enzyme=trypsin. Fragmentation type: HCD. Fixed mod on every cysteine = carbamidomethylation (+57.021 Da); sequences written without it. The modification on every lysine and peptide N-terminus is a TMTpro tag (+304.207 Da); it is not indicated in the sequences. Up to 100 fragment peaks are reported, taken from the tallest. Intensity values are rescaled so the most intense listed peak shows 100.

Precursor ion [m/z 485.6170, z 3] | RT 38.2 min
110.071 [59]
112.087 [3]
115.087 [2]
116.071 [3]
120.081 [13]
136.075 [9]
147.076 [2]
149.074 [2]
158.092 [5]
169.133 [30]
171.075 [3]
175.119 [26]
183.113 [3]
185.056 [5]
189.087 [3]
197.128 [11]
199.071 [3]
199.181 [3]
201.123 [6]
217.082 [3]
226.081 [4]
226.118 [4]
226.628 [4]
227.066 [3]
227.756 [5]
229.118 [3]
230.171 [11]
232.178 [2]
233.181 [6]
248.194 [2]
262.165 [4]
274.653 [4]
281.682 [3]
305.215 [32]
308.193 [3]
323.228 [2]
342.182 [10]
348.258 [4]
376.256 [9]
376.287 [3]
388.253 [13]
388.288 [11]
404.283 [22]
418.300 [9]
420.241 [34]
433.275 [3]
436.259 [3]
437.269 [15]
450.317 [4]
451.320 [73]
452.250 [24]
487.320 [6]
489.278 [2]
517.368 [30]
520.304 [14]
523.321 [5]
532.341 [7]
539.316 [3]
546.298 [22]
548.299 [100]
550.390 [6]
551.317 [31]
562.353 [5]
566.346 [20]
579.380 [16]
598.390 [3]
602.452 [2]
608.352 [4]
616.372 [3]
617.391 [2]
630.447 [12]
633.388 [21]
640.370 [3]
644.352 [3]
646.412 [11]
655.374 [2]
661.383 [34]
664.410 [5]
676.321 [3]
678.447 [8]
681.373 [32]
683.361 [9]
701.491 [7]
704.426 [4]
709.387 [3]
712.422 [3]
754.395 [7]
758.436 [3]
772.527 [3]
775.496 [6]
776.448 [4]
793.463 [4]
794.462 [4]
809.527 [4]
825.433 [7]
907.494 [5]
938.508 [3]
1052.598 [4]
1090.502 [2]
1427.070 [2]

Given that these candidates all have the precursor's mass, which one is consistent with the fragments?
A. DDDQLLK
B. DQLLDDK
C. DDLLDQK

Answer: B

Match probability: 98%
Peak assignments:
305.215  tag ion
420.241  b1
451.320  y1
520.304  a2
548.299  b2
566.346  y2
633.388  a3
644.352  b3-NH3
661.383  b3
681.373  y3
776.448  y4-H2O
794.462  y4
Probable second peptide in the scan: VLIAAHGNSLR (3+), giving y1 175.119, y4 489.278, b2 517.368, y5 546.298, b3 630.447, y6 683.361, b4 701.491, y7 754.395, b5 772.527, y8 825.433